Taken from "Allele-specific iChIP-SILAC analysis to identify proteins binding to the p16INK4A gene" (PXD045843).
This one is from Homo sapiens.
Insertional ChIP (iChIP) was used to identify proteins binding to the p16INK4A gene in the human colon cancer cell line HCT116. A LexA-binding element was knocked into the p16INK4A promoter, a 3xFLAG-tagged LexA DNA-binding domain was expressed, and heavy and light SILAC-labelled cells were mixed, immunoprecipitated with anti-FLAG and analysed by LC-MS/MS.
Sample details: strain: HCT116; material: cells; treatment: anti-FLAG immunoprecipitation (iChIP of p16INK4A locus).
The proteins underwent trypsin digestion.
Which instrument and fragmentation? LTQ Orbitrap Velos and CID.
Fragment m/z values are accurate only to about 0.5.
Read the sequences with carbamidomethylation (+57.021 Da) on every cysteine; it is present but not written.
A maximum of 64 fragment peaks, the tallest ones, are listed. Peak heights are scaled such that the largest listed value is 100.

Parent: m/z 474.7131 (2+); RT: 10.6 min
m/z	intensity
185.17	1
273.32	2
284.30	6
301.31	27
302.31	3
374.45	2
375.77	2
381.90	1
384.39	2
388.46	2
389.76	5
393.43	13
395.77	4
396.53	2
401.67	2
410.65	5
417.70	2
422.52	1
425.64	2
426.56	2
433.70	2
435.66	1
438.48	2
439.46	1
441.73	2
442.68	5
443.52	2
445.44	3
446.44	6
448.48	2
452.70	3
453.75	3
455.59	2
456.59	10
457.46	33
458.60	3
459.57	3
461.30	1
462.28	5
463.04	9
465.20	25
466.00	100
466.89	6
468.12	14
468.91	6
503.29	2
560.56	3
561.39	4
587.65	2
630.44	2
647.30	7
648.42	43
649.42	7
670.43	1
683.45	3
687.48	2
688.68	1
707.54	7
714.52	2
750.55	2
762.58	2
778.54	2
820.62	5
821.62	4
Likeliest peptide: YHSDFNR[Label:13C(6)15N(4)]
Est. probability: 0.98
Mods: a heavy SILAC label on R7
Monoisotopic mass: 947.4125 Da
Explained intensity: 48%
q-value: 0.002
Measured neutral mass: 947.412 Da
Labelled peaks: a2 = 273.32, b2 = 301.31, b3 = 388.46, y6++ = 393.43, y3 = 446.44, precursor-H2O++ = 466.00, y4 = 561.39, y5-H2O = 630.44, y5 = 648.42, y5 13C = 649.42